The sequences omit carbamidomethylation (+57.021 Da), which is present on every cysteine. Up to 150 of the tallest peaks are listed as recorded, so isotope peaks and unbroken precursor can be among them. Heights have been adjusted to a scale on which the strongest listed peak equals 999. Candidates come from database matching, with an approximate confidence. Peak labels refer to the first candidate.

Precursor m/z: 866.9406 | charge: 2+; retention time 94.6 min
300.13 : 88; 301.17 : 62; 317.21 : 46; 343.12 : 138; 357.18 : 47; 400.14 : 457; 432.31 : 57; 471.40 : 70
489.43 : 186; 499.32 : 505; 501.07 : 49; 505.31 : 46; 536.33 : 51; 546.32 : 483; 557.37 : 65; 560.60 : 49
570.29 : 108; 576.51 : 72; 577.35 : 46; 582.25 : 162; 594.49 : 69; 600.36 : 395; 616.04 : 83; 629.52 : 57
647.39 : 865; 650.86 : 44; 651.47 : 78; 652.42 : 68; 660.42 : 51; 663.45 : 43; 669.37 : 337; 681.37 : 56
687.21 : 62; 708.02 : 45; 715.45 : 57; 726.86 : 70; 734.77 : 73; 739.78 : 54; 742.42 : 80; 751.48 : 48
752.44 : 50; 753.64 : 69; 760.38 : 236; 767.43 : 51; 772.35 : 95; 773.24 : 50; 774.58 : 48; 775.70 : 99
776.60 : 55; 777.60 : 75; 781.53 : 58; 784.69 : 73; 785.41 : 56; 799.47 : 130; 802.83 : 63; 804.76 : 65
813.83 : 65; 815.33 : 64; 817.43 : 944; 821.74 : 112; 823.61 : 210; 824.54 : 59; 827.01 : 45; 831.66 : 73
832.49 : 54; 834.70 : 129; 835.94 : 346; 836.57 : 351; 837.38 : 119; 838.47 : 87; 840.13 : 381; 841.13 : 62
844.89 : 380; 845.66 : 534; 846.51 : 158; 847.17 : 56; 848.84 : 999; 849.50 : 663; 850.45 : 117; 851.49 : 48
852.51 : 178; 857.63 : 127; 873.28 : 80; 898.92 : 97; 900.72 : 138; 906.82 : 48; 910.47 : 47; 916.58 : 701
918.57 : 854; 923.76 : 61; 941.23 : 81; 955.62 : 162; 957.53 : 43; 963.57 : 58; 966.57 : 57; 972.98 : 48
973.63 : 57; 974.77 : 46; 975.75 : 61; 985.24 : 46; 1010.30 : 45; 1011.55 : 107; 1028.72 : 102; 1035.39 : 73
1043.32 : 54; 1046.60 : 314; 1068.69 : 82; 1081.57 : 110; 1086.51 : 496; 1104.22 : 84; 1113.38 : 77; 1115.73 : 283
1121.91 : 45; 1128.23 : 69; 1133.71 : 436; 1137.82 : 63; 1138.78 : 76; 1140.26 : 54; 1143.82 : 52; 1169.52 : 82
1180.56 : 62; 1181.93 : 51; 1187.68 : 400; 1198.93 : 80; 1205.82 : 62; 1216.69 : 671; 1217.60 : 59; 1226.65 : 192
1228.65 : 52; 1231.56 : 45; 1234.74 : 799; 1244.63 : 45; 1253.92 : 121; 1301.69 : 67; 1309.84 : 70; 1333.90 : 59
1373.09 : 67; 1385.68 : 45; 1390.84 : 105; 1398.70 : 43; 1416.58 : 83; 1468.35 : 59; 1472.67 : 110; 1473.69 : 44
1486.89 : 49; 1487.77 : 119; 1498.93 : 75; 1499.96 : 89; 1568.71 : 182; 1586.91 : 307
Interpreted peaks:
- 317.21: y3+
- 432.31: y4+
- 489.43: y5+
- 546.32: y6+
- 647.39: y7+
- 760.38: y8+
- 817.43: y9+
- 918.57: y10+
- 1046.60: y11+
- 1133.71: y12+
- 1234.74: y13+
- 1333.90: y14+
- 1390.84: y15+
- 343.12: b3+
- 400.14: b4+
- 499.32: b5+
- 600.36: b6+
- 815.33: b8+
- 916.58: b9+
- 973.63: b10+
- 1086.51: b11+
- 1187.68: b12+
- 1244.63: b13+
- 1301.69: b14+
- 1416.58: b15+
- 1487.77: b16+
- 1586.91: b17+
- 742.42: y8-H2O+
- 799.47: y9-H2O+
- 582.25: b6-H2O+
- 669.37: b7-H2O+
- 955.62: b10-H2O+
- 1068.69: b11-H2O+
- 1169.52: b12-H2O+
- 1226.65: b13-H2O+
- 1398.70: b15-H2O+
- 1568.71: b17-H2O+
Candidate: [Carbamyl]-GLEGVTSQTGLTGGDAVK (prob. 90%)
Modifications: carbamylation on the N-terminus
Elemental formula: C71H121N21O29
Calculated monoisotopic mass: 1731.8639 Da
Error: +1.6 ppm
Matched intensity: 47%
Backbone bonds with an ion: 15 of 17
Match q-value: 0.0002
From protein: Probable L-serine dehydratase, alpha chain (sdaAA, O34607)
Measured neutral mass: 1731.867 Da
Residues whose order the peaks leave open: G1-E3

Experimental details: The origin of the sample is Bacillus subtilis subsp. subtilis str. 168. Experimental condition: strain: 168 trp+; material: cells; extract: Lys-C digest; method: LTQ Orbitrap Elite, CID. The fragmentation method was CID. Expect fragment mass errors of up to 0.5 m/z.